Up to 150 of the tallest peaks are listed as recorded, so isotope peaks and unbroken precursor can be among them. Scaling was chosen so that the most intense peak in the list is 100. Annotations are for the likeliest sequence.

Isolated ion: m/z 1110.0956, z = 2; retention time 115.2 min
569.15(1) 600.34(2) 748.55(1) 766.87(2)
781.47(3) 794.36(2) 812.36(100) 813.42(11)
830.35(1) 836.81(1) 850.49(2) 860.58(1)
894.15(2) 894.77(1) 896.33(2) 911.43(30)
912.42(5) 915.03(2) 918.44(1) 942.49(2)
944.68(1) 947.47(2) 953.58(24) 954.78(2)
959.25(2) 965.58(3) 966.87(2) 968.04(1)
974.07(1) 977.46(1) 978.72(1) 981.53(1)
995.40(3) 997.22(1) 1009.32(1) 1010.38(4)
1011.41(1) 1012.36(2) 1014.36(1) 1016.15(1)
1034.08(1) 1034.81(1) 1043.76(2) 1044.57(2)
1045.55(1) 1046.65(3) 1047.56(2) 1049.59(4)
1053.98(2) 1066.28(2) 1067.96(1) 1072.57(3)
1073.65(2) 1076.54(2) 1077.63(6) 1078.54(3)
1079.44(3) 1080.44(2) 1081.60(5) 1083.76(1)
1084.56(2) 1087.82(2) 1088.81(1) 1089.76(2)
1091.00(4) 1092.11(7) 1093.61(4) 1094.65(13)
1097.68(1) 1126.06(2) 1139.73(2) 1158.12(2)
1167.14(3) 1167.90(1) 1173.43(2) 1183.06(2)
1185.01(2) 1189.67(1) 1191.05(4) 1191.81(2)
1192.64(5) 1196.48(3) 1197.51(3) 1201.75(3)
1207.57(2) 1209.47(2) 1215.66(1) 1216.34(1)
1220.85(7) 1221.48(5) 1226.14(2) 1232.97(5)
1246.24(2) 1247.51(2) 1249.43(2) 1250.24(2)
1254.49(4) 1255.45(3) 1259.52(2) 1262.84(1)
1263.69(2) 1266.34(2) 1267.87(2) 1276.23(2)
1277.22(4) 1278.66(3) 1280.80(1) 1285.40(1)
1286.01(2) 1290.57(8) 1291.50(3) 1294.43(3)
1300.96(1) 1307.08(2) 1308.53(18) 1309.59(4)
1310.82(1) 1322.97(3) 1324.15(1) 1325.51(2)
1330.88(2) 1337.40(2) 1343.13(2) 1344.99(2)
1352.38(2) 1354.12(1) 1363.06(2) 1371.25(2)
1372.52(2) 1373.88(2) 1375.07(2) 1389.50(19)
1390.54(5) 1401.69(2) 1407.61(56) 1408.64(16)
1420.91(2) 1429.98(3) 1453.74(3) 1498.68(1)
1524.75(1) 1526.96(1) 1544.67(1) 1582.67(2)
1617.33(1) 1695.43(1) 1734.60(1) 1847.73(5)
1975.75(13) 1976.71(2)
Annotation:
600.34 → y5+
812.36 → y7+ +PD
911.43 → y8+ +V
1010.38 → y9+ +V
1254.49 → y11+ +ED
1453.74 → y13+ +QA
953.58 → y17++
965.58 → b9+
1094.65 → b10+ +E
1209.47 → b11+ +D
1308.53 → b12+ +V
1407.61 → b13+ +V
1847.73 → b17+
1975.75 → b18+ +Q
794.36 → y7-H2O+
1290.57 → b12-H2O+
1389.50 → b13-H2O+
813.42 → y7+ isotope
912.42 → y8+ isotope
1011.41 → y9+ isotope
1255.45 → y11+ isotope
1309.59 → b12+ isotope
1408.64 → b13+ isotope
1976.71 → b18+ isotope
Candidate: SLIPLLEQAEDVVPDDLQPK
Confidence in the match: high, 99%
Other candidates: none found
Chemical formula: C99H163N23O34
Calculated monoisotopic mass: 2218.1733 Da
Precursor error: +1.5 ppm
Matched intensity: 57%
Bond coverage: 10 of 19
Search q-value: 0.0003
Neutral mass: 2218.177 Da

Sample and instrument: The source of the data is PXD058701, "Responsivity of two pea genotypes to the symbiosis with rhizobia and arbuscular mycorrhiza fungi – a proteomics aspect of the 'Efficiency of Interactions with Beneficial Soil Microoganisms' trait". The sample derives from Lathyrus oleraceus. The study compares root proteome responses of a highly symbiotically responsive pea genotype (k-8274) and a low-responsive genotype (k-3358) grown in non-sterile soil. Plants were left uninoculated, given mineral nitrogen, inoculated with rhizobia, or co-inoculated with rhizobia and arbuscular mycorrhizal fungi, and roots were harvested after four weeks. This deposit holds only a subset of runs (control and rhizobia plus AMF). Conditions of this sample: strain: k-3358 (low responsive); material: root; treatment: non-inoculated control; time: 4 weeks growth; medium: non-sterile soil. Enzyme: trypsin. Which instrument and fragmentation? LTQ Orbitrap and CID. Fragments were measured at unit resolution, so match them within 0.5 m/z.